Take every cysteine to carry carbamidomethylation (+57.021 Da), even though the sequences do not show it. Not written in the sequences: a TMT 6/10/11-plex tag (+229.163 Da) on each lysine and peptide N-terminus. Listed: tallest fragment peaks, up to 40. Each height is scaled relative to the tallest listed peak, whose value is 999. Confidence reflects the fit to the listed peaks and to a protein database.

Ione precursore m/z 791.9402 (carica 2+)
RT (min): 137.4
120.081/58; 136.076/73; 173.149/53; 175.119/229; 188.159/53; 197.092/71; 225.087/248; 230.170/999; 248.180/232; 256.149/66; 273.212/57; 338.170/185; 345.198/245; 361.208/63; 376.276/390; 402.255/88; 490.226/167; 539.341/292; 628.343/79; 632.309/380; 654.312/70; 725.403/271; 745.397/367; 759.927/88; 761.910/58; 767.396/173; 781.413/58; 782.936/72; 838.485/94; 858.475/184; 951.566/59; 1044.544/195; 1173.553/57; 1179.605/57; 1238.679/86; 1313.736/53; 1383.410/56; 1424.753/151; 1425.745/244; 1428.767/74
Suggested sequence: DTGELLGEYK
Match confidence: 99%
Other contenders: none in contention
Modifications: only the fixed ones | Formula: C65[13C]8H117N13[15N]2O23 | Precursor error: +0.2 ppm | Intensity explained: 57% | Backbone bonds with an ion: 6 of 9 | From protein: WD repeat domain-containing protein 83 (WDR83, Q9BRX9) | Position in protein: 221-230 | Species: Homo sapiens | Neutral mass: 1581.866 Da | Order not fixed by the main ion series: T2-E4, G7-E8
Peak annotations: immonium Y at 136.08; tag ion at 230.17; b1 at 345.20; y1 at 376.28; y2 at 539.34; b4 at 632.31; y4 at 725.40; b5 at 745.40; precursor-H2O++ at 782.94; y5 at 838.49; b6 at 858.48; y6 at 951.57; b8 at 1044.54; y9 at 1238.68

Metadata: The origin of the sample is Homo sapiens. Recorded for this sample: material: lung tissue; clinical group: never-smoker lung adenocarcinoma without EGFR or ALK alteration; extract: tryptic peptides, high-pH reversed-phase fraction, global proteome; fraction: 5. The sample was digested using trypsin. Fragment spectra were generated by HCD and measured on Q Exactive.